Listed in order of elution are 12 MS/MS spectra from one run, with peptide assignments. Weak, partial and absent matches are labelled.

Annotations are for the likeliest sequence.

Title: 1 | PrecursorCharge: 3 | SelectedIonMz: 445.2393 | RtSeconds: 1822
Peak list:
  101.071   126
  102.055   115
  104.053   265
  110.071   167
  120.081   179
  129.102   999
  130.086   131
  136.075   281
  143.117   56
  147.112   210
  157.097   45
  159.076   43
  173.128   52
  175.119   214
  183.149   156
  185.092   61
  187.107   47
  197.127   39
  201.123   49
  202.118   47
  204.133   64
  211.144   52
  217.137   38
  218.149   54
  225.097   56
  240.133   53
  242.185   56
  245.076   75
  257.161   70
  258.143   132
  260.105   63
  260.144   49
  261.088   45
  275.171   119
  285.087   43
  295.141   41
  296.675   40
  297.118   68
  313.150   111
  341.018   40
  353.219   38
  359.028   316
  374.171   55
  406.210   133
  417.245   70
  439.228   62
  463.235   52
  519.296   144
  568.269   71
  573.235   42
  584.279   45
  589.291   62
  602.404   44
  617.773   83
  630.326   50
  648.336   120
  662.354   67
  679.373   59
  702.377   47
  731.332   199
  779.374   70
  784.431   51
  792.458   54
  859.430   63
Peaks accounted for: 101.071 (Q immonium) | 102.055 (E immonium) | 104.053 (M immonium) | 129.102 (y1-H2O) | 130.086 (y1-NH3) | 147.112 (y1) | 242.185 (b2) | 257.161 (y2-H2O) | 258.143 (y2-NH3) | 275.171 (y2) | 295.141 (internal PSQ-H2O) | 313.150 (internal PSQ) | 374.171 (internal MEL) | 406.210 (y3) | 439.228 (precursor-NH3+++) | 519.296 (y4) | 573.235 (internal PSQME) | 630.326 (y5-H2O) | 648.336 (y5) | 779.374 (y6)
Candidates:
#1 LKPSQMELMQK at M+1, 0.99
Calculated mass: 1331.6941 Da; Observed mass: 1332.696 Da (M+1 peak)

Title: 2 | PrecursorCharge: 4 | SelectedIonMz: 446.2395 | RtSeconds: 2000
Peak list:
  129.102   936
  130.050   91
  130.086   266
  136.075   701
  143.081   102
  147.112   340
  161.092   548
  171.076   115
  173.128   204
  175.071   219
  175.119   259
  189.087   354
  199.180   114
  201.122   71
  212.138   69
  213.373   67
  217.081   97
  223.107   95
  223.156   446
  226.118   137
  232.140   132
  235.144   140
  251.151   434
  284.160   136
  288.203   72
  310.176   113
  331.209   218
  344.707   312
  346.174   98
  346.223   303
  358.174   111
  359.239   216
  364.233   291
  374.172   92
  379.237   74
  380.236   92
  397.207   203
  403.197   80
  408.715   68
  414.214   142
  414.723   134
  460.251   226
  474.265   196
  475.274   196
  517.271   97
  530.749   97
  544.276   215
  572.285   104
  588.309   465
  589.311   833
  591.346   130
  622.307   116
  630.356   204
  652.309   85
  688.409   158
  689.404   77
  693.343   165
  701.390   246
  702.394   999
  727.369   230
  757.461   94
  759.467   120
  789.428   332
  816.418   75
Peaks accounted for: 129.102 (y1-H2O) | 130.086 (y1-NH3) | 136.075 (Y immonium) | 147.112 (y1) | 223.156 (a2) | 251.151 (b2) | 310.176 (y2) | 346.223 (b3-H2O) | 364.233 (b3) | 397.207 (y3) | 408.715 (y7++) | 517.271 (b9-H2O++) | 530.749 (y9++) | 544.276 (y4) | 652.309 (y11++) | 727.369 (b13-NH3++) | 816.418 (y7)
Candidates:
#1 HILIDKDESGKFSYK at M+2, 0.99
Calculated mass: 1778.9203 Da; Observed mass: 1780.929 Da (M+2 peak)

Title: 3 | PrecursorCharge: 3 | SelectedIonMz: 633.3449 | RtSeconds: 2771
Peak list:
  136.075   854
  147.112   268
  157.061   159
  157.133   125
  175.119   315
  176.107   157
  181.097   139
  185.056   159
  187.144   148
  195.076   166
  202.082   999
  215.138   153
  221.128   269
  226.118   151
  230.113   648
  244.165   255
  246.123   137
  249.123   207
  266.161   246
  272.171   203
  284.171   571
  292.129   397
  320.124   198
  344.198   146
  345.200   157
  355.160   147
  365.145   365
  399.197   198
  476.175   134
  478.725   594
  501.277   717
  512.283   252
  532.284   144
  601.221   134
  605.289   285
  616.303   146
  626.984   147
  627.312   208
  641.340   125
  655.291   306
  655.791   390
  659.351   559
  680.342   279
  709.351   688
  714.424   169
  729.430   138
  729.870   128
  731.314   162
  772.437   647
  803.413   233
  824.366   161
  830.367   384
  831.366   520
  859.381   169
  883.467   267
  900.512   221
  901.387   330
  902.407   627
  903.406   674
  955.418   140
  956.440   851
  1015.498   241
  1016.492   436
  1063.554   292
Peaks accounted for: 136.075 (Y immonium) | 175.119 (y1) | 478.725 (y8++) | 501.277 (y4) | 616.303 (y5) | 714.424 (b6-NH3) | 859.381 (y7) | 956.440 (y8)
Candidates:
#1 QKVIYVPLPQDDPTQR at M+1, 0.75
Observed mass: 1897.013 Da (M+1 peak)

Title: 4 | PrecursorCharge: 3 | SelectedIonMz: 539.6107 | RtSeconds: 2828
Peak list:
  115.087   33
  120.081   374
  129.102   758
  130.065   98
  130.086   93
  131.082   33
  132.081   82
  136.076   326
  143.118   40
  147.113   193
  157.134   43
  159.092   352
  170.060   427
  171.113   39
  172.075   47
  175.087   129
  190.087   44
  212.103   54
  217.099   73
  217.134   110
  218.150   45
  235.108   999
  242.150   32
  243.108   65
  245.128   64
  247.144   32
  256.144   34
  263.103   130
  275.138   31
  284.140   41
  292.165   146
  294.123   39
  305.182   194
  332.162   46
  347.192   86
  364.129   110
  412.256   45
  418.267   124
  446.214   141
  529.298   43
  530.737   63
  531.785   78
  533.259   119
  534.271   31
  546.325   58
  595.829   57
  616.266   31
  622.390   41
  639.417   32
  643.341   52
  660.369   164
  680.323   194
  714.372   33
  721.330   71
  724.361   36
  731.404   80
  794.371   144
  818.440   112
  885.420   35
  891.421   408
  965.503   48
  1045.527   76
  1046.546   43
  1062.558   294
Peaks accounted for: 120.081 (F immonium) | 129.102 (y1-H2O) | 130.086 (y1-NH3) | 136.076 (Y immonium) | 147.113 (y1) | 217.134 (internal PF-CO) | 218.150 (y2) | 235.108 (a2) | 242.150 (internal QI) | 243.108 (internal NQ) | 245.128 (internal PF) | 263.103 (b2) | 292.165 (internal YK) | 305.182 (y3) | 332.162 (internal PFS) | 418.267 (y4) | 529.298 (y5-NH3) | 531.785 (y10++) | 546.325 (y5) | 595.829 (y11++) | 643.341 (y6-NH3) | 660.369 (y6) | 714.372 (y7-NH3) | 731.404 (y7) | 818.440 (y8) | 885.420 (b7) | 965.503 (y9) | 1045.527 (y10-NH3) | 1062.558 (y10)
Candidates:
#1 DFYKPFSANQISAK at M+1, 0.99
Calculated mass: 1614.8042 Da; Observed mass: 1615.810 Da (M+1 peak)

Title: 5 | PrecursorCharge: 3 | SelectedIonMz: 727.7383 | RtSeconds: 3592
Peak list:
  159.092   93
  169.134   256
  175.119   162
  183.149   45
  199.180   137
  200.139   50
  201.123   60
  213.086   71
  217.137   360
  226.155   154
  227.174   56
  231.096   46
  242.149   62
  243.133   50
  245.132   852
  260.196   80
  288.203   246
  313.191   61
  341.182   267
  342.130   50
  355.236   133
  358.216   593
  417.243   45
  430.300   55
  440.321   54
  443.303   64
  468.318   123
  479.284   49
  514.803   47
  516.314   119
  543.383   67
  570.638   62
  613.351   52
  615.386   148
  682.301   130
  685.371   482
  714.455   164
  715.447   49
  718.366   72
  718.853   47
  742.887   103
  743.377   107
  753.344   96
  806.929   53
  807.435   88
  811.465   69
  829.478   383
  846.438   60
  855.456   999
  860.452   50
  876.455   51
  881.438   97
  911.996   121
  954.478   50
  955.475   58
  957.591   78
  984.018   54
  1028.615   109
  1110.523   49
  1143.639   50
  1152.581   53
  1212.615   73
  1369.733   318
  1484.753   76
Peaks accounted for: 175.119 (y1) | 199.180 (internal LI-CO) | 200.139 (internal AK) | 213.086 (internal DP) | 217.137 (a2) | 226.155 (internal PK) | 227.174 (internal LI) | 243.133 (internal EI) | 245.132 (b2) | 288.203 (y2) | 341.182 (internal PKD) | 342.130 (internal DPE) | 358.216 (b3) | 417.243 (y3) | 479.284 (y8++) | 514.803 (y9++) | 516.314 (y4) | 615.386 (y5) | 682.301 (internal PKDPED) | 685.371 (y12++) | 714.455 (y6) | 742.887 (y13++) | 806.929 (y14++) | 807.435 (y14++ 13C) | 811.465 (b7) | 829.478 (y7) | 846.438 (y15-H2O++) | 855.456 (y15++) | 911.996 (y16++) | 957.591 (y8) | 1028.615 (y9) | 1143.639 (y10) | 1152.581 (b10) | 1369.733 (y12) | 1484.753 (y13)
Candidates:
#1 LMLIPKDPEDAKDVVVEIR at M+1, 0.99
Calculated mass: 2179.1922 Da; Observed mass: 2180.193 Da (M+1 peak)

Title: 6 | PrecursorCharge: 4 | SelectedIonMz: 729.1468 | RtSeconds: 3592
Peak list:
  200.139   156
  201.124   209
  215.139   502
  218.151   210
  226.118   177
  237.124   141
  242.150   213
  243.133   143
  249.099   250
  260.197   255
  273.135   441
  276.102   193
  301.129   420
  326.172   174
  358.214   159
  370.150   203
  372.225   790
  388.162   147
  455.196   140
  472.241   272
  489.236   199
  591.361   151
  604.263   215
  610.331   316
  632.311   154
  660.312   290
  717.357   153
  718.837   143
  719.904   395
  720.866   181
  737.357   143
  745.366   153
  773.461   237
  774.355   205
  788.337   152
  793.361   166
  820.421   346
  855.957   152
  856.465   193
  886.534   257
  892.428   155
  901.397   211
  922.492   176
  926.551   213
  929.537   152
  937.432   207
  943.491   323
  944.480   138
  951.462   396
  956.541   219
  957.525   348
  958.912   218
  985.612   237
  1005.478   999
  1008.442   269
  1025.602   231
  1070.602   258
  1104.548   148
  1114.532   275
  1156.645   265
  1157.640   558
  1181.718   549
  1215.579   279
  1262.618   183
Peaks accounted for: 200.139 (y2-H2O) | 201.124 (y2-NH3) | 218.151 (y2) | 745.366 (y7) | 944.480 (y18++) | 1005.478 (y9) | 1025.602 (b9) | 1104.548 (y10) | 1262.618 (y12)
Candidates:
#1 KKVEELAQVLQVN[Deamidated]GISAVPYHAGFDAK at M+1, 0.50
#2 KKVEELAQVLQVNGISAVPYHAGFDAK at M+2, 0.05
Observed mass: 2912.558 Da (M+1 peak)

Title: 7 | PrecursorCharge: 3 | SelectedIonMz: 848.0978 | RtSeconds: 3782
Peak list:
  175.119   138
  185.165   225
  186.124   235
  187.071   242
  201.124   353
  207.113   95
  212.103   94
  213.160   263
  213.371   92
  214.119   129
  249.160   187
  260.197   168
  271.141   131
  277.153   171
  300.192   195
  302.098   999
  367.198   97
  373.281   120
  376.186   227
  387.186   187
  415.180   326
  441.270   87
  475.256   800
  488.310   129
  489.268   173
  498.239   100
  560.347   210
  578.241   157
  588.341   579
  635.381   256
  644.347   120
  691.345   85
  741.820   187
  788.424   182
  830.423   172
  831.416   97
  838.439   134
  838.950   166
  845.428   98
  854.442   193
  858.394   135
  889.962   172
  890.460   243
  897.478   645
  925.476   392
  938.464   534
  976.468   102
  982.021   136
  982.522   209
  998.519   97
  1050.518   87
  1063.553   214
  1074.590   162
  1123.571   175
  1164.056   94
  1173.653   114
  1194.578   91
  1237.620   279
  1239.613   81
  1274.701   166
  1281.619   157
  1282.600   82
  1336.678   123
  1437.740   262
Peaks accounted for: 187.071 (b2) | 271.141 (internal GNV) | 300.192 (internal VTV) | 302.098 (b3) | 367.198 (y3) | 387.186 (a4) | 415.180 (b4) | 498.239 (y4) | 578.241 (b5) | 845.428 (y16-H2O++) | 854.442 (y16++) | 889.962 (y17++) | 890.460 (y17++ 13C) | 925.476 (y18++) | 938.464 (y8) | 982.021 (y19++) | 982.522 (y19++ 13C) | 1063.553 (y20++) | 1123.571 (y10) | 1237.620 (y11) | 1336.678 (y12) | 1437.740 (y13)
Candidates:
#1 DADIYIAAGNVTVNGKPITEMGYK at M+2, 0.99
Calculated mass: 2539.2628 Da; Observed mass: 2541.272 Da (M+2 peak)

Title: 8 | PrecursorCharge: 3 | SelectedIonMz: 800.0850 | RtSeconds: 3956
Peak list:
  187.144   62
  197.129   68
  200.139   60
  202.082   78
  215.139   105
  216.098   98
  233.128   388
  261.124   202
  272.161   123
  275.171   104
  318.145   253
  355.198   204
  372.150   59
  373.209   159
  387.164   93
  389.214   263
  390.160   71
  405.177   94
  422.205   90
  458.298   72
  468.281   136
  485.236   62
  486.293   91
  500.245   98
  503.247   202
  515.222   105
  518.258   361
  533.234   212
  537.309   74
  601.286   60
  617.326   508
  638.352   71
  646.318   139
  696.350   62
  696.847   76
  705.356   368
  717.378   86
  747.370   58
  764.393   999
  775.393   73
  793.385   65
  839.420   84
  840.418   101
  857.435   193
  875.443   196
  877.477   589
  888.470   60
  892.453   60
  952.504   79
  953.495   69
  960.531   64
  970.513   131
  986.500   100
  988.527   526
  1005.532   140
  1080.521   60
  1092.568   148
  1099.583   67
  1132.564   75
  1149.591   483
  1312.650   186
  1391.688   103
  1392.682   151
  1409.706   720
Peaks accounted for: 187.144 (internal IT-CO) | 197.129 (internal IT-H2O) | 200.139 (y2-H2O) | 202.082 (internal SN) | 215.139 (internal IT) | 216.098 (internal SQ) | 233.128 (internal PY-CO) | 261.124 (internal PY) | 272.161 (b3) | 275.171 (y3) | 318.145 (internal PYG) | 355.198 (b4-H2O) | 372.150 (internal ENGA) | 373.209 (b4) | 389.214 (y4) | 390.160 (internal STSN) | 405.177 (internal PYGS) | 458.298 (a5) | 468.281 (b5-H2O) | 486.293 (b5) | 500.245 (y5-H2O) | 518.258 (y5) | 533.234 (internal PYGSQ) | 617.326 (y6) | 646.318 (internal PYGSQL) | 696.350 (y13-H2O++) | 696.847 (y13-NH3++) | 705.356 (y13++) | 747.370 (y7-NH3) | 764.393 (y7) | 857.435 (b9-H2O) | 875.443 (b9) | 877.477 (y8) | 960.531 (a10) | 970.513 (b10-H2O) | 988.527 (b10) | 1005.532 (y9) | 1092.568 (y10) | 1132.564 (y11-NH3) | 1149.591 (y11) | 1312.650 (y12) | 1391.688 (y13-H2O) | 1392.682 (y13-H2O 13C) | 1409.706 (y13)
Candidates:
#1 TGITLSTSNIPYGSQLFVENGAK at M+1, 0.99
Calculated mass: 2396.2224 Da; Observed mass: 2397.233 Da (M+1 peak)

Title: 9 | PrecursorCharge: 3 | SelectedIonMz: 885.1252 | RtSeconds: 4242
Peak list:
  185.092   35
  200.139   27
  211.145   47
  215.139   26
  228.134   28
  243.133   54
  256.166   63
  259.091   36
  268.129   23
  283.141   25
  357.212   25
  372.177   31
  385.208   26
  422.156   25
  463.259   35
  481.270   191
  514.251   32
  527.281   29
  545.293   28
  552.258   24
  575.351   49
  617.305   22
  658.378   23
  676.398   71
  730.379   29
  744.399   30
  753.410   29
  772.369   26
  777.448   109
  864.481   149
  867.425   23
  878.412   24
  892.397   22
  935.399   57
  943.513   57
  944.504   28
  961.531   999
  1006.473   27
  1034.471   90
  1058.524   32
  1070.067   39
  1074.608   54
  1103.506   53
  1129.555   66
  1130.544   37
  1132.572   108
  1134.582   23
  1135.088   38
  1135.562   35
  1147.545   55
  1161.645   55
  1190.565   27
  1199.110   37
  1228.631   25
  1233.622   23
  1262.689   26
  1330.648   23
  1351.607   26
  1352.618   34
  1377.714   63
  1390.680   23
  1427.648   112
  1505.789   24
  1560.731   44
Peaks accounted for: 185.092 (internal PS) | 211.145 (internal LP) | 215.139 (internal LE-CO) | 243.133 (internal LE) | 256.166 (b3) | 259.091 (internal EE) | 357.212 (a4) | 372.177 (internal LEE) | 385.208 (b4) | 422.156 (internal EEY) | 481.270 (y9++) | 514.251 (b5) | 575.351 (y5) | 658.378 (y6-H2O) | 676.398 (y6) | 744.399 (y14-H2O++) | 753.410 (y14++) | 777.448 (y7) | 864.481 (y8) | 935.399 (b8) | 943.513 (y9-H2O) | 944.504 (y9-NH3) | 961.531 (y9) | 1006.473 (a9) | 1034.471 (b9) | 1070.067 (y19++) | 1074.608 (y10) | 1129.555 (b10-H2O) | 1134.582 (y20++) | 1135.088 (y20++ 13C) | 1147.545 (b10) | 1161.645 (y11) | 1199.110 (y21++) | 1262.689 (y12) | 1377.714 (y13) | 1390.680 (b12) | 1560.731 (b14-H2O)
Candidates:
#1 AALEEYEEVLKDTSLPSTTSTVLR at M+1, 0.99
Calculated mass: 2651.3542 Da; Observed mass: 2652.354 Da (M+1 peak)

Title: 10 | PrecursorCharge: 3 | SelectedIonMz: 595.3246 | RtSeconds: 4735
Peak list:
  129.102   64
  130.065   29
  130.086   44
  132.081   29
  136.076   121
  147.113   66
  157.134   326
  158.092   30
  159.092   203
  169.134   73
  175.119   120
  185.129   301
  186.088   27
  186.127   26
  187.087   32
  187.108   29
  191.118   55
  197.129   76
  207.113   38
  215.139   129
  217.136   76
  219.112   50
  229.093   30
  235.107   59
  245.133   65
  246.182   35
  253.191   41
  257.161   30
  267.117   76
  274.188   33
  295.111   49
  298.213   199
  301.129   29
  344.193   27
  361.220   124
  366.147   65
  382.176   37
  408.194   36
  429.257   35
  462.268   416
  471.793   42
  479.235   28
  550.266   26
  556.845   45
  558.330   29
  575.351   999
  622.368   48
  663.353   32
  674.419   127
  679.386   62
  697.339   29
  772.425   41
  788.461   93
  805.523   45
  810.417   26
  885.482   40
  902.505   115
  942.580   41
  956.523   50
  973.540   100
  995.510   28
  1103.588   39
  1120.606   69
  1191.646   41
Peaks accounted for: 136.076 (Y immonium) | 157.134 (a2) | 158.092 (y1-NH3) | 175.119 (y1) | 185.129 (b2) | 186.088 (internal AN) | 187.108 (internal SV) | 191.118 (internal AF-CO) | 197.129 (internal LT-H2O) | 207.113 (internal YA-CO) | 215.139 (internal LT) | 217.136 (internal LM-CO) | 219.112 (internal AF) | 229.093 (internal NN) | 235.107 (internal YA) | 245.133 (internal LM) | 257.161 (y2-NH3) | 267.117 (internal MY-CO) | 274.188 (y2) | 295.111 (internal MY) | 298.213 (b3) | 344.193 (y3-NH3) | 361.220 (y3) | 366.147 (internal MYA) | 382.176 (internal YAF) | 408.194 (internal LMY) | 429.257 (b4) | 462.268 (y4) | 479.235 (internal LMYA) | 558.330 (y5-NH3) | 575.351 (y5) | 663.353 (b6) | 674.419 (y6) | 788.461 (y7) | 810.417 (b7) | 885.482 (y8-NH3) | 902.505 (y8) | 956.523 (y9-NH3) | 973.540 (y9) | 995.510 (b9) | 1103.588 (y10-NH3) | 1120.606 (y10) | 1191.646 (y11)
Candidates:
#1 ALLMYAFANNVLTSVR at M+1, 0.99
Calculated mass: 1781.9498 Da; Observed mass: 1782.952 Da (M+1 peak)

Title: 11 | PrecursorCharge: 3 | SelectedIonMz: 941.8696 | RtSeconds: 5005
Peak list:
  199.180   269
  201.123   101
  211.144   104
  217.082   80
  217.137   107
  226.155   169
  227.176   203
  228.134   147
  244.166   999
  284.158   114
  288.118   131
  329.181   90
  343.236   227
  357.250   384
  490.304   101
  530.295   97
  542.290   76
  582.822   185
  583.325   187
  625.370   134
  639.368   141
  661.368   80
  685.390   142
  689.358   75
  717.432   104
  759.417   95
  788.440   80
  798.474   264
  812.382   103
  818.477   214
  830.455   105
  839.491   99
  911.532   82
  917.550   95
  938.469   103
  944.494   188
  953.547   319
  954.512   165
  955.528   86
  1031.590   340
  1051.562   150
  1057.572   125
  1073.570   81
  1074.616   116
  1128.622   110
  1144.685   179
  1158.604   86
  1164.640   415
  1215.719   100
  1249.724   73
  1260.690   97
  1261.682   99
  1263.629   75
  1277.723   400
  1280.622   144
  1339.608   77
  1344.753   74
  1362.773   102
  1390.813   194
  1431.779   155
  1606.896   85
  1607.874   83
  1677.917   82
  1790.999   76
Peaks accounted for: 199.180 (a2) | 201.123 (internal LS) | 217.082 (internal SE) | 226.155 (y2-H2O) | 227.176 (b2) | 228.134 (internal IN) | 244.166 (y2) | 288.118 (internal SEA) | 329.181 (internal TNL) | 343.236 (y3) | 490.304 (y4) | 582.822 (b11++) | 583.325 (b11++ 13C) | 639.368 (b12++) | 717.432 (y6) | 818.477 (y7) | 830.455 (b16-H2O++) | 839.491 (b7) | 917.550 (y8) | 953.547 (b8) | 1031.590 (y9) | 1144.685 (y10) | 1164.640 (b11) | 1215.719 (y11) | 1249.724 (a12) | 1260.690 (b12-NH3) | 1277.723 (b12) | 1344.753 (y12) | 1390.813 (b13) | 1431.779 (y13) | 1606.896 (b15) | 1677.917 (b16) | 1790.999 (b17)
Candidates:
#1 IILDLRDNPGGLLSEAINVTNLFVPK at M+2, 0.99
Calculated mass: 2820.5749 Da; Observed mass: 2822.587 Da (M+2 peak)

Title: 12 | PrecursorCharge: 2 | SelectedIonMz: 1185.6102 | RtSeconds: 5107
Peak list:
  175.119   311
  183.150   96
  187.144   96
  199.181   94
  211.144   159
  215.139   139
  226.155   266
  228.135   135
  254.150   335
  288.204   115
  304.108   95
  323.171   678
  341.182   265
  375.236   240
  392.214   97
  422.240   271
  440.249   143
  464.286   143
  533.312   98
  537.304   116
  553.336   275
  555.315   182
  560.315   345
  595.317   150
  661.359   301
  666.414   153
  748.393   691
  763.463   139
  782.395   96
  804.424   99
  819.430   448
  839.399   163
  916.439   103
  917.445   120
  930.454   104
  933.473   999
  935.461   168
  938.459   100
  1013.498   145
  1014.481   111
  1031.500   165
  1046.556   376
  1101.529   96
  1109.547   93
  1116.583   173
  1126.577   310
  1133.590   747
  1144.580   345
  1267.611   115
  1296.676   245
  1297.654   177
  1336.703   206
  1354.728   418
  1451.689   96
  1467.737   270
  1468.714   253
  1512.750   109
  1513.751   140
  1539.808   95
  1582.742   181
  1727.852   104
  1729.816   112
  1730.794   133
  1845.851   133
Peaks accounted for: 392.214 (y4) | 933.473 (y18-NH3++) | 1512.750 (y14) | 1513.751 (y14 13C)
Candidates:
#1 LGDTVGVDVFVEGEFVDVVGTSK at M+2, 0.60
#2 ETISTIDINYFLRM[Oxidation]PNLTGR, 0.05
Observed mass: 2369.206 Da (M+2 peak)

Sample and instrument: Taxon: Maribacter sp. MAR_2009_72. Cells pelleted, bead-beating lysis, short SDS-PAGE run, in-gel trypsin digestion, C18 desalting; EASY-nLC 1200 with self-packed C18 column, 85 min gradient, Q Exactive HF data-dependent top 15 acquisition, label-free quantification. Recorded for this sample: strain: MAR_2009_72 (DSM 29384); material: cells; medium: HaHa_100V with 0.3 g/L casamino acids; treatment: galactose; dose: 2 g/L; time: harvest at OD600 0.25. Proteins were proteolysed with trypsin. Peptides were fragmented with HCD and the spectra were recorded on Q Exactive HF.